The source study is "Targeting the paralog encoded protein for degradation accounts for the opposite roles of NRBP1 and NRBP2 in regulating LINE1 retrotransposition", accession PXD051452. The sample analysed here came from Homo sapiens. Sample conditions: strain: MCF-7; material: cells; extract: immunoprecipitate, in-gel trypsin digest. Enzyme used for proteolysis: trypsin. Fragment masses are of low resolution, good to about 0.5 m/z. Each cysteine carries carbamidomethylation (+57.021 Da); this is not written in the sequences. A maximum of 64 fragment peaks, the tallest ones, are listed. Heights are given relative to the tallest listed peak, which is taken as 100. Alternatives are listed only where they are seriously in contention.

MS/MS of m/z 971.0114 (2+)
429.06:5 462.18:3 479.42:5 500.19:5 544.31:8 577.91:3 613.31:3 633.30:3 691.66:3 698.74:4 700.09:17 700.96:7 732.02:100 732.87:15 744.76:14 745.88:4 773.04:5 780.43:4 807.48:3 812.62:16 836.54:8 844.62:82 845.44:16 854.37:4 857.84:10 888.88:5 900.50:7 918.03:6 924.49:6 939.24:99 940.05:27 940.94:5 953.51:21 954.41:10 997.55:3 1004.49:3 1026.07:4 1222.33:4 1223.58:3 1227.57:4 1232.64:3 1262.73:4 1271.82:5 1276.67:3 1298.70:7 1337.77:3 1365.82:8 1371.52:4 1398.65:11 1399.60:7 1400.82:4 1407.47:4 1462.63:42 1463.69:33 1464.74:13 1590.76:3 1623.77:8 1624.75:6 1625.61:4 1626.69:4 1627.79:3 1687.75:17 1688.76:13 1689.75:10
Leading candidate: (+26)-VKPQPPLSDAYLSGM(ox)PAK
Confidence: 90%
Calculated monoisotopic mass: 1940.0077 Da | Protein: Large proline-rich protein BAG6 (BAG6, P46379) | Residues: 1032-1049 | Species: Homo sapiens
Ion assignments:
429.06 5 n/a
462.18 3 n/a
479.42 5 b4
500.19 5 n/a
544.31 8 n/a
577.91 3 n/a
613.31 3 n/a
633.30 3 n/a
691.66 3 n/a
698.74 4 n/a
700.09 17 n/a
700.96 7 n/a
732.02 100 y14++
732.87 15 n/a
744.76 14 n/a
745.88 4 n/a
773.04 5 n/a
780.43 4 n/a
807.48 3 n/a
812.62 16 n/a
836.54 8 n/a
844.62 82 y16++
845.44 16 n/a
854.37 4 n/a
857.84 10 n/a
888.88 5 n/a
900.50 7 n/a
918.03 6 n/a
924.49 6 n/a
939.24 99 n/a
940.05 27 n/a
940.94 5 n/a
953.51 21 y9
954.41 10 y9 M+1
997.55 3 n/a
1004.49 3 n/a
1026.07 4 n/a
1222.33 4 n/a
1223.58 3 n/a
1227.57 4 n/a
1232.64 3 n/a
1262.73 4 n/a
1271.82 5 n/a
1276.67 3 n/a
1298.70 7 n/a
1337.77 3 n/a
1365.82 8 y13
1371.52 4 n/a
1398.65 11 n/a
1399.60 7 n/a
1400.82 4 n/a
1407.47 4 n/a
1462.63 42 y14
1463.69 33 y14 M+1
1464.74 13 n/a
1590.76 3 y15
1623.77 8 n/a
1624.75 6 n/a
1625.61 4 n/a
1626.69 4 n/a
1627.79 3 n/a
1687.75 17 y16
1688.76 13 y16 M+1
1689.75 10 n/a